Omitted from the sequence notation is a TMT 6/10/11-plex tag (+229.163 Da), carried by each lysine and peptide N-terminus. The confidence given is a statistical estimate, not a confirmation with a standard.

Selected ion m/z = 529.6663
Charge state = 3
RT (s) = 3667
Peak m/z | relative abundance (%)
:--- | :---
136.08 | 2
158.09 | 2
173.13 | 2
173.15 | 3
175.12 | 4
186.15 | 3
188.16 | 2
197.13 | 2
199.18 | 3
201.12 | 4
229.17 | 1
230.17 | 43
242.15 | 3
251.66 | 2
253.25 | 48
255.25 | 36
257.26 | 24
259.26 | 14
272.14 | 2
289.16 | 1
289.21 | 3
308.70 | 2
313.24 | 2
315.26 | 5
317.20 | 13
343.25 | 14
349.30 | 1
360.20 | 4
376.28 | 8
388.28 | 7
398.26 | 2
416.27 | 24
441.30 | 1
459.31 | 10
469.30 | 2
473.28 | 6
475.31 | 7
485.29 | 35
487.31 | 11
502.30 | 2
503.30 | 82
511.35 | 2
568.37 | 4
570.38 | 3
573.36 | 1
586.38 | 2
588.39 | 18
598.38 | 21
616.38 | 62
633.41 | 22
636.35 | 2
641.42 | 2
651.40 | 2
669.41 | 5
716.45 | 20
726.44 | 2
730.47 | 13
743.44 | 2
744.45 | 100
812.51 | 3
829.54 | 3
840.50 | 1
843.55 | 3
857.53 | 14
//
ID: SVSLQLISAT(-18.01)K [probable]
Modifications: dehydration on T10
Matched intensity: 56%
Cleavages seen: 7 of 10
Peak assignments: 376.28: y1; 459.31: y2; 730.47: y5; 843.55: y6; 317.20: b1; 416.27: b2; 503.30: b3; 744.45: b5; 857.53: b6; 441.30: y2-H2O; 398.26: b2-H2O; 485.29: b3-H2O; 598.38: b4-H2O; 726.44: b5-H2O; 840.50: b6-NH3; 289.21: a1; 388.28: a2; 475.31: a3; 716.45: a5; 829.54: a6; 173.13: int. SL-CO; 201.12: int. SL; 242.15: int. LQ; 230.17: whole tag

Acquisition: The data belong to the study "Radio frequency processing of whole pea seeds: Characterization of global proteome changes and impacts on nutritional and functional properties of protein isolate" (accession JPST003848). Sample source (organism): Lathyrus oleraceus subsp. oleraceus. The sample was digested using trypsin. Acquired on Q Exactive.